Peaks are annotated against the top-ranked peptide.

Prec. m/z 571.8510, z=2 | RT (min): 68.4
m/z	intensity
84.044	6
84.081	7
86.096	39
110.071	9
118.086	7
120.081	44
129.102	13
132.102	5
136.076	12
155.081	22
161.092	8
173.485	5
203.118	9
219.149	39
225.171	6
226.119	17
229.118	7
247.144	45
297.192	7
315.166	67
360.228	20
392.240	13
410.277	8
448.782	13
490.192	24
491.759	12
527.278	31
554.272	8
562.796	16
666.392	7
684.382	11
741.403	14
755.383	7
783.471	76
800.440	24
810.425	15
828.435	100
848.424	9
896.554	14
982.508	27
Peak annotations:
| m/z | ion |
|---|---|
| 783.471 | y7 |
| 247.144 | b2 |
| 120.081 | F immonium |
| 86.096 | L/I immonium |
| 219.149 | a2 |
| 360.228 | b3 |
| 896.554 | y8 |
| 448.782 | y8(2+) |
| 392.240 | y7(2+) |
| 410.277 | internal IPAK |
| 118.086 | y1 |
| 297.192 | internal PAK |
| 229.118 | y2-17 |
| 84.081 | K-17 immonium |
| 666.392 | internal PAKIQQ |
| 84.044 | Q-17 immonium |
Peptide call: FVIPAKIQQV
ID confidence: good
Modifications: none | Calculated monoisotopic mass: 1141.6859 Da | Precursor mass error: +1.3 ppm | Organism: Homo sapiens

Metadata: Species sampled: Homo sapiens. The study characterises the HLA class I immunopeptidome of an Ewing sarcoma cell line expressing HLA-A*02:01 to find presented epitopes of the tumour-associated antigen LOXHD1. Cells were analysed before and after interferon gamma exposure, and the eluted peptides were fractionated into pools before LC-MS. Conditions of this sample: run type: fraction series; strain: SK-N-MC expressing HLA-A*02:01; material: cells; health: Ewing sarcoma; treatment: interferon gamma; dose: 100 IU/mL; time: 24 h; extract: HLA class I peptides (bb7.2 immunoprecipitation); fraction: 2. The peptides were measured without protease digestion. Acquisition details: instrument Orbitrap Fusion, fragmentation HCD.